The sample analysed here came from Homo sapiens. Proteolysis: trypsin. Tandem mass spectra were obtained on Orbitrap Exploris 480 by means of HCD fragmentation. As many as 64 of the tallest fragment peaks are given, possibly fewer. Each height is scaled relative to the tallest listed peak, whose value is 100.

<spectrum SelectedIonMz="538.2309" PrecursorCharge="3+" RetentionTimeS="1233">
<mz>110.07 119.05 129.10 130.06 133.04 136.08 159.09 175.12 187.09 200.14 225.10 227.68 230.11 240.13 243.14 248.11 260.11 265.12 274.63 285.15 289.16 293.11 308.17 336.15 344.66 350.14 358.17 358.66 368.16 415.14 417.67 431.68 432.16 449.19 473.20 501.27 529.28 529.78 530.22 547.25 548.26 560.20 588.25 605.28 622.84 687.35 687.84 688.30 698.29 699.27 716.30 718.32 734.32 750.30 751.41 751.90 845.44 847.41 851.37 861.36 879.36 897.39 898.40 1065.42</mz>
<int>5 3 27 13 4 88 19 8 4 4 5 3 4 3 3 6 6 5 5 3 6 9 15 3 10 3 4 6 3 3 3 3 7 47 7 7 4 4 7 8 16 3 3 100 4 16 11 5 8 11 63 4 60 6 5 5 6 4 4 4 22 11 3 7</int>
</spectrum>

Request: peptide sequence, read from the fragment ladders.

The uncharged mass of the precursor at m/z 538.2309 (3+) is 1611.671 Da.

y ions read from the C-terminal end; the starting point is water plus a proton (19.018):
y1 175.12: +156.10 = R
y2 289.16: +114.04 = N
y3 449.19: +160.03 = C(+57.02)
y4 548.26: +99.07 = V
y5 605.28: +57.02 = G
y6 734.32: +129.04 = E
y7 897.39: +163.07 = Y
Delta mass, final y ion to intact peptide (MH+): 715.29 = an unassigned stretch

b series, N-terminal residue first, counted from a proton (1.007):
b2 243.14: +242.13 = maybe E + L/I, or K + N; order not shown
b3 358.17: +115.03 = D
b4 473.20: +115.03 = D
b5 530.22: +57.02 = G
b6 716.30: +186.08 = W
b7 879.36: +163.06 = Y
b ion 1065.42: +186.06 = maybe W, or A + D, or E + G; order not shown

Combined: <242.13>DDGWYEGVC[Carbamidomethyl]NR. These steps give only the mass of each gap.

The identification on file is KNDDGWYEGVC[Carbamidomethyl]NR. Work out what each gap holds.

242.13 Da is KN, whose residues add up to 242.138.
Peptide mass: 1611.674 Da (calculated).

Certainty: near certain
Annotated peaks: 133.04 [immonium C(cam)]; 136.08 [immonium Y]; 159.09 [immonium W]; 175.12 [y1]; 225.10 [y3++]; 243.14 [b2]; 260.11 [int VC[Carbamidomethyl]]; 265.12 [int YE-CO]; 274.63 [y4++]; 289.16 [y2]; 293.11 [int YE]; 350.14 [b6-NH3++]; 358.17 [b3]; 358.66 [b6++]; 432.16 [y3-NH3]; 449.19 [y3]; 473.20 [b4]; 530.22 [b5]; 548.26 [y4]; 605.28 [y5]; 688.30 [a6]; 698.29 [b6-H2O]; 699.27 [b6-NH3]; 716.30 [b6]; 734.32 [y6]; 861.36 [b7-H2O]; 879.36 [b7]; 897.39 [y7]; 1065.42 [b9]